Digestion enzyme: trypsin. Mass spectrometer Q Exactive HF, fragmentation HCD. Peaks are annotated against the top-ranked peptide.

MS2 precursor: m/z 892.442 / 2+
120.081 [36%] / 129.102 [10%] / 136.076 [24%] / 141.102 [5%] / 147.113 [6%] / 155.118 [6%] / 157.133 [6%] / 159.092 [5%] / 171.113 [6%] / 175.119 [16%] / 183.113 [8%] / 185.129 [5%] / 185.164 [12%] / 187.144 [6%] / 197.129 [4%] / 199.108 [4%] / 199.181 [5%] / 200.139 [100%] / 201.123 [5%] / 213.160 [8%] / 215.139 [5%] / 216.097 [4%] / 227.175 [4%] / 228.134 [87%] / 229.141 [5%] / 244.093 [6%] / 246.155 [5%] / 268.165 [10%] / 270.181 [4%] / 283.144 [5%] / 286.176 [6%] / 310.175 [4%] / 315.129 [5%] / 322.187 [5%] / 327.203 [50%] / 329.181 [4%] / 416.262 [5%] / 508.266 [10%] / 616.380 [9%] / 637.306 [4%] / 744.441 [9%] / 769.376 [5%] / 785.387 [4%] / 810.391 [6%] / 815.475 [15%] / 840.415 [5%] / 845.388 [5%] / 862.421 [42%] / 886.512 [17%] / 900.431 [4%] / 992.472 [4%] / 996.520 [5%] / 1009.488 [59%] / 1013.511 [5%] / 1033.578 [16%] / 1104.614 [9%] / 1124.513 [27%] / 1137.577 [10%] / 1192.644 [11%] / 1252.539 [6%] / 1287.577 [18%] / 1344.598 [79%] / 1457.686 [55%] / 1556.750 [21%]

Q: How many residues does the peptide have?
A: A total of 14 residues.

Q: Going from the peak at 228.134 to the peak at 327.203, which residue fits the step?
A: Here the gap is 99.069, a match for valine (V) with its residue mass of 99.068.

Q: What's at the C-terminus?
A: Arginine (R)

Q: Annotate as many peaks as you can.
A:
175.119 y1
322.187 y2
508.266 y3
637.306 y4
862.421 y6
1009.488 y7
1124.513 y8
1287.577 y9
1344.598 y10
1457.686 y11
1556.750 y12
228.134 b2
327.203 b3
845.388 y6-NH3
310.175 b3-NH3
200.139 a2
171.113 int(LG)
185.164 int(IV-CO)
213.160 int(IV)
270.181 int(VLG)
120.081 imm. F
136.076 imm. Y
159.092 imm. W

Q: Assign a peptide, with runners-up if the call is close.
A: {"NIVLGYDFPQEWFR": "high"}